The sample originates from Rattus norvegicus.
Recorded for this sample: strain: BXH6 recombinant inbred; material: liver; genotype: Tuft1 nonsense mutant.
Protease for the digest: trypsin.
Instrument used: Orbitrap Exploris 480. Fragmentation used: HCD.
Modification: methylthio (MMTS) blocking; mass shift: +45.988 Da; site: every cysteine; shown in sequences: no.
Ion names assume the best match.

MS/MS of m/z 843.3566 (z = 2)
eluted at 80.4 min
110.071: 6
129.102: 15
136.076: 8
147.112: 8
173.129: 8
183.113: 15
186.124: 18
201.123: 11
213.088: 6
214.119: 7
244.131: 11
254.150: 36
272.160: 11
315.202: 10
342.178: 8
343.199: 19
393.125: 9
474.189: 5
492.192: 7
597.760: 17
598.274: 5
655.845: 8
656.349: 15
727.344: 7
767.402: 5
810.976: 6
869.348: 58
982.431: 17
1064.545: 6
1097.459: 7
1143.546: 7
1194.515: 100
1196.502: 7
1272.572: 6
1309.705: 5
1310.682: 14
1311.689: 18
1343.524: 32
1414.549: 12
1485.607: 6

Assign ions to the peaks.
- y_1 +K, 147.112
- y_8, 869.348
- y_9 +L, 982.431
- y_10 +D, 1097.459
- y_11 +P, 1194.515
- y_11++, 597.760
- y_12 +C, 1343.524
- y_13 +A, 1414.549
- b_2 +VT, 201.123
- b_3 +A, 272.160
- b_4 +A, 343.199
- b_5 +C, 492.192
- y_1-H2O, 129.102
- b_2-H2O, 183.113
- b_3-H2O, 254.150
- b_5-H2O, 474.189
- a_2, 173.129
- a_4, 315.202
- internal PD, 213.088
- internal TAA, 244.131
- internal TAAC, 393.125

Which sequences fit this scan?
1) VTAACPDLPCSQSSSK [99%]